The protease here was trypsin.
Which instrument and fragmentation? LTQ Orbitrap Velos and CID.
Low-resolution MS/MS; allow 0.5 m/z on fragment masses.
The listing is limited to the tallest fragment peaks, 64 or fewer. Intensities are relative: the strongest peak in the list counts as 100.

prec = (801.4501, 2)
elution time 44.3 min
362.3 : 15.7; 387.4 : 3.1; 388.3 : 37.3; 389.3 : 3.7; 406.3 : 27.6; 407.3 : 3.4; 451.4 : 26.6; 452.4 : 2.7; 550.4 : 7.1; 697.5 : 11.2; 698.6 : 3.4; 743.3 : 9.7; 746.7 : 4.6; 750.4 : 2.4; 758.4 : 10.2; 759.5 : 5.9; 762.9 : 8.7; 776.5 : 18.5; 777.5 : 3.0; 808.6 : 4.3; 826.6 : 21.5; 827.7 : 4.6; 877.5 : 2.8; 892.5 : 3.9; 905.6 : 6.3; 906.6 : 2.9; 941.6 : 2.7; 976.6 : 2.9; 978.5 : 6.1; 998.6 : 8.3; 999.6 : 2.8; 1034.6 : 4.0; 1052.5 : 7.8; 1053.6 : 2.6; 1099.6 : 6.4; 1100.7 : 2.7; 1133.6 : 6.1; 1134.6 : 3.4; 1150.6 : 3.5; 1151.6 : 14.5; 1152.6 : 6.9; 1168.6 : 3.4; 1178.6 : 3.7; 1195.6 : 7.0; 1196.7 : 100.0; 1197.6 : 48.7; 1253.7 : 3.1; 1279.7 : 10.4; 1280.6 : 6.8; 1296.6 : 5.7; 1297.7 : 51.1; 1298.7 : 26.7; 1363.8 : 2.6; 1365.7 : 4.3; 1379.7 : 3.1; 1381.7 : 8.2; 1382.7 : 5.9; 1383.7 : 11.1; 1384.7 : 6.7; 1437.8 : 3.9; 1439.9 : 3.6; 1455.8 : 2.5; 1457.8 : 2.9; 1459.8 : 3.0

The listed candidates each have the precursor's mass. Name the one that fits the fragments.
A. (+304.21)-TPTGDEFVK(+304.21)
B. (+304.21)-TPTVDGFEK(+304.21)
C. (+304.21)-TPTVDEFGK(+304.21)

A, peptide (+304.21)-TPTGDEFVK(+304.21). Matches among the b and y ions: 13 for A, 7 for B and 7 for C.

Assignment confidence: 99%
Matched peaks:
b1	406.3
b1 iso1	407.3
y1	451.4
y1 iso1	452.4
y2	550.4
y3	697.5
y3 iso1	698.6
b5-H2O	758.4
b5-H2O iso1	759.5
b5	776.5
b5 iso1	777.5
y4	826.6
y4 iso1	827.7
a6	877.5
b6	905.6
b6 iso1	906.6
y5	941.6
y6	998.6
y6 iso1	999.6
b7-H2O	1034.6
b7	1052.5
b7 iso1	1053.6
y7	1099.6
y7 iso1	1100.7
b8-H2O	1133.6
b8-H2O iso1	1134.6
b8	1151.6
b8 iso1	1152.6
y8-H2O	1178.6
y8	1196.7
y8 iso1	1197.6